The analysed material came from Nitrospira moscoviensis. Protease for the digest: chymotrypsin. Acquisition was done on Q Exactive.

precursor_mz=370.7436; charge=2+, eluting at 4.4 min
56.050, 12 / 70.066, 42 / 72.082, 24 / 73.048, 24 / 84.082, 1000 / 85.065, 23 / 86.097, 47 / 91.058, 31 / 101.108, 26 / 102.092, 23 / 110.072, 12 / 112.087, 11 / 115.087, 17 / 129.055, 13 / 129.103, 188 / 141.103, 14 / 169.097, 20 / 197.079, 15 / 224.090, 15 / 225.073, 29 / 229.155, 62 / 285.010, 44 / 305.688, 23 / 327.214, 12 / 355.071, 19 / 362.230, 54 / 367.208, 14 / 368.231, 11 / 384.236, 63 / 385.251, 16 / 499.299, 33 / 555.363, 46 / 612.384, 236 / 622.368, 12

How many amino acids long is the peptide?
Its length is 7 residues.

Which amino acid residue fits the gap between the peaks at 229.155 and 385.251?
The spacing of 156.096 matches arginine (R), whose residue mass is 156.101.

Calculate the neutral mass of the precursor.
It comes to 739.473 Da, via (m/z − 1.00728) × 2.

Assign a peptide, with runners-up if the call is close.
KGGIRPL (99%)

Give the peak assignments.
ion	m/z
imm(P)	70.066
imm(K-NH3)	84.082
imm(L/I)	86.097
a1	101.108
imm(R-NH3)	112.087
b2-NH3	169.097
y2	229.155
int GIR	327.214
precursor-NH3++	362.230
y3-NH3	368.231
int GGIR	384.236
y3	385.251
y5	555.363
y6	612.384

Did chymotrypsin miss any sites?
Zero missed sites.

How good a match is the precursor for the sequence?
+3.0 ppm, based on a calculated m/z of 370.7425.

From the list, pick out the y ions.
y2, y3, y5 and y6.

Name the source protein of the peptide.
Putative Nitrite oxidoreductase, alpha subunit (NITMOv2_4033, A0A0K2GIJ5), residues 722 to 728; number of other genes with the same peptide: 4.